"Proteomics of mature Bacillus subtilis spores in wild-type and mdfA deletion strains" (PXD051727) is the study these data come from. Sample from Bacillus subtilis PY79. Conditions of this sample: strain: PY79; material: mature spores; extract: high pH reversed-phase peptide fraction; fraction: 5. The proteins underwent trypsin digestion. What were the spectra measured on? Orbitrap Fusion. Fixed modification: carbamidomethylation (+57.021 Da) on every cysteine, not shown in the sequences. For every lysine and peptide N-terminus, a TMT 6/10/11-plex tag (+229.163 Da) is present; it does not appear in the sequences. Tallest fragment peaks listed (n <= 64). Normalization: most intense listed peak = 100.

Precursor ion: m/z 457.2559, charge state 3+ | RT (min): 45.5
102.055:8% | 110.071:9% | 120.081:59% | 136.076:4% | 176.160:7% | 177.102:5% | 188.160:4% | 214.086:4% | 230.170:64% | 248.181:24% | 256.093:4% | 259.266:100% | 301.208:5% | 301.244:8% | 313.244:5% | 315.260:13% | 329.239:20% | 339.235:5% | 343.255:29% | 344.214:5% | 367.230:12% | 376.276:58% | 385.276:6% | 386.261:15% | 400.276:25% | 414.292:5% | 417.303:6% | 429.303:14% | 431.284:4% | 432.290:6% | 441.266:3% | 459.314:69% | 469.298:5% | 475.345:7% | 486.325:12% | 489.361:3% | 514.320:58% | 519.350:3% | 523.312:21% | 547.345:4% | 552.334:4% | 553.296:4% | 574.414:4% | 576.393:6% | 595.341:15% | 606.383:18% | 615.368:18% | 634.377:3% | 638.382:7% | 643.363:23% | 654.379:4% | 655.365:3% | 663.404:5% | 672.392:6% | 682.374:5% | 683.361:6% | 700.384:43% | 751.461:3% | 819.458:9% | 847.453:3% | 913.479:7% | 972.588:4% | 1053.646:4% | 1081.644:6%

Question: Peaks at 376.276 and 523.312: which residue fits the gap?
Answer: Measured gap 147.036 versus residue mass 147.035: a match to methionine (M) with oxidation.

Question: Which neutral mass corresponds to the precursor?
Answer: It comes to 1368.746 Da, via (m/z − 1.00728) × 3.

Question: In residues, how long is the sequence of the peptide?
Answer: The peptide is 8 residues long.

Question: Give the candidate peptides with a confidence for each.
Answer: LGNEGFM(ox)K
P(correct): 99%

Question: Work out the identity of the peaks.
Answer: imm E (102.055), imm F (120.081), tag ion (230.170), a1 (315.260), b1 (343.255), y1 (376.276), b2 (400.276), y2-CH4SO (459.314), a3 (486.325), b3 (514.320), y2 (523.312), y3-CH4SO (606.383), a4 (615.368), b4 (643.363), y4-CH4SO (663.404), a5 (672.392), b5-H2O (682.374), b5-NH3 (683.361), b5 (700.384), a6 (819.458), b6 (847.453)

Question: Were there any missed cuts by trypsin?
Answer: There are none.

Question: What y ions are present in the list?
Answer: y1 and y2.

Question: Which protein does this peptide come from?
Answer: Valine--tRNA ligase (valS, Q05873), residues 840 to 847.

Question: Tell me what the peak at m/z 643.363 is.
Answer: m/z 643.363 is identified as b4, representing the first 4 residues (LGNE), charge 1+.